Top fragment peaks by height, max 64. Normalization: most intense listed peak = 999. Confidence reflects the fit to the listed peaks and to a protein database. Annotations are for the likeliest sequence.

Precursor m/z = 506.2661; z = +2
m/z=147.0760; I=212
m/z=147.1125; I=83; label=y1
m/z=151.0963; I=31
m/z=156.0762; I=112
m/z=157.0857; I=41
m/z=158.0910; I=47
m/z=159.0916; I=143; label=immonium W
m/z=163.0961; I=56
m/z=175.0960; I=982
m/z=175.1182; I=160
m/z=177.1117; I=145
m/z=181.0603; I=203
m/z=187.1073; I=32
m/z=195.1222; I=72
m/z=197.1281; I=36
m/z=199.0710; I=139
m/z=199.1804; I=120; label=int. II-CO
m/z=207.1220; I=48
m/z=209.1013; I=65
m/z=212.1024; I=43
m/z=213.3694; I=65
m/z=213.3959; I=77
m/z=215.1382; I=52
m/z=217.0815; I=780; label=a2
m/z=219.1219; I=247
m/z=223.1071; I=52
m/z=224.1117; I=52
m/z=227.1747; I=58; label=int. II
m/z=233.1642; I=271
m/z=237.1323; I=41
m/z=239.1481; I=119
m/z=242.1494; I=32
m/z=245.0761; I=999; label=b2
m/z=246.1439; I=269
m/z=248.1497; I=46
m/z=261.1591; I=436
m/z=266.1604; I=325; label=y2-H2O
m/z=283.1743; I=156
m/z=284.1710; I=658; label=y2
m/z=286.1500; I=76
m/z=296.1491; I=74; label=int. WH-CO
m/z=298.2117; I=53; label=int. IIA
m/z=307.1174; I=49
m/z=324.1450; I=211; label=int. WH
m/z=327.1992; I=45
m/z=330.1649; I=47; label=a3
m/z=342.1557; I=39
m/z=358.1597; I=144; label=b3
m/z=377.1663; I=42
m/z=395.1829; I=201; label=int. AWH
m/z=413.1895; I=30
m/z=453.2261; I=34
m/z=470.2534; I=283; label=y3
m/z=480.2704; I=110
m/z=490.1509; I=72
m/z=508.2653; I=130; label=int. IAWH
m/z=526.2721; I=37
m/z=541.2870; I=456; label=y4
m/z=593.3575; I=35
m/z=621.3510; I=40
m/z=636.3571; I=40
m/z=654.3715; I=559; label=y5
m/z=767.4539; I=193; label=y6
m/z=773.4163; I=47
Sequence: DEIIAWHK
Reliability: 99%
Modifications: none
Molecular formula: C47H70N12O13
Share of listed intensity explained: 52%
From protein: Transformation/transcription domain-associated protein (TRRAP, Q9Y4A5)
Protein's organism: Homo sapiens
Measured neutral mass: 1010.518 Da
Residues the ladder does not order: D1-E2

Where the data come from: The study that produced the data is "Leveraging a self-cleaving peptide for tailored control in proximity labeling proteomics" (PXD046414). The origin of the sample is Homo sapiens. The peptides come from proteins digested with trypsin. The instrument in this experiment was Q Exactive HF. Charge deconvolution was applied to those fragments whose charge was readable.